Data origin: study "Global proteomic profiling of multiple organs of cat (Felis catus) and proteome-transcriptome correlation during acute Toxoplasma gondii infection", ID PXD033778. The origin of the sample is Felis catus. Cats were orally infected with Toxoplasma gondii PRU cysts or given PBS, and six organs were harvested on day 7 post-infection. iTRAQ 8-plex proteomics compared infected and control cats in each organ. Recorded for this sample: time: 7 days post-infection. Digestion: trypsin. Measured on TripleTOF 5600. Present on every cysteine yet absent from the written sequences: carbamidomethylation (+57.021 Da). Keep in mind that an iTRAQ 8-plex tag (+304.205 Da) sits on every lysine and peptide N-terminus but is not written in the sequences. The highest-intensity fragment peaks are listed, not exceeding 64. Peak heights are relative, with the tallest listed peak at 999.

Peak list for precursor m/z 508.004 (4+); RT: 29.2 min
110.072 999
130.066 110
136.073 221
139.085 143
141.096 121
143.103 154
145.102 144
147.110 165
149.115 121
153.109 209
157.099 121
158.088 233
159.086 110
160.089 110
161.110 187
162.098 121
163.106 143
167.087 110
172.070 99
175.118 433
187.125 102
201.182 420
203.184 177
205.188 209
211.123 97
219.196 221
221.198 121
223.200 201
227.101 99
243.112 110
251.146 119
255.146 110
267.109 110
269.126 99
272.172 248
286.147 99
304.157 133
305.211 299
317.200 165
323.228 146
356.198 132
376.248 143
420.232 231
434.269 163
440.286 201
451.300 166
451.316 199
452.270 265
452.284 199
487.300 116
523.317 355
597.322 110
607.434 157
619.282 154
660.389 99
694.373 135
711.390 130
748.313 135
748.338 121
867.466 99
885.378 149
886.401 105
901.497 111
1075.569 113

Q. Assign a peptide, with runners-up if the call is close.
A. FAHGNAELHEWEER
Match confidence: 99%

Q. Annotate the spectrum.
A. 175.118 (y1); 304.157 (y2); 619.282 (y4); 748.338 (y5); 885.378 (y6); 452.284 (b1); 523.317 (b2); 660.389 (b3); 286.147 (y2-H2O); 110.072 (imm. H); 305.211 (intact tag)

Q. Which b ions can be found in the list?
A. b1, b2 and b3.

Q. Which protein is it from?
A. C3H1-type domain-containing protein (ZC3H7A, A0ABI7W937), residues 923 to 936.

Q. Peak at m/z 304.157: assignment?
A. Identity of m/z 304.157: y2 - the last 2 residues (ER), charge 1+.

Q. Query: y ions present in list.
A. y1, y2, y4, y5 and y6.